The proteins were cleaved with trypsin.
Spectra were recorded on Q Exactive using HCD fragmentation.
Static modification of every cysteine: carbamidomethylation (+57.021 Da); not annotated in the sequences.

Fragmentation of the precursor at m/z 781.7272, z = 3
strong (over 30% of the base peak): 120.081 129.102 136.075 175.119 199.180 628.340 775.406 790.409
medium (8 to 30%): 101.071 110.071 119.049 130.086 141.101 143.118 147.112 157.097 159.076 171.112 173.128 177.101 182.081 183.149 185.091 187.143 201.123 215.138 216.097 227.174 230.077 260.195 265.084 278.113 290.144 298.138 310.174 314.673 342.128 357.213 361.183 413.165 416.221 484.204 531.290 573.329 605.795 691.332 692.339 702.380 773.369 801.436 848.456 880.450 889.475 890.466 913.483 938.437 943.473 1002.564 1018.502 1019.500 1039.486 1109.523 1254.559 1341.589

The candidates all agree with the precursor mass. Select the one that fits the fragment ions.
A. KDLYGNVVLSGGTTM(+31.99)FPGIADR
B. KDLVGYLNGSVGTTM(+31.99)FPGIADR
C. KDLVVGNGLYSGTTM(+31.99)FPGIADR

A

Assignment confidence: 90%
Peak annotations:
* 120.081 = immonium F
* 136.075 = immonium Y
* 143.118 = GI-CO internal
* 159.076 = GT internal
* 171.112 = GI internal
* 173.128 = LS-CO internal
* 175.119 = y1
* 201.123 = LS internal
* 216.097 = GGT internal
* 265.084 = TM(+31.99) internal
* 290.144 = y2
* 314.673 = y6^2
* 357.213 = b3
* 361.183 = y3
* 531.290 = y5
* 628.340 = y6
* 691.332 = b6
* 775.406 = y7
* 790.409 = b7
* 889.475 = b8
* 938.437 = y8
* 1002.564 = b9
* 1018.502 = b20-H2O^2
* 1039.486 = y9
* 1254.559 = y12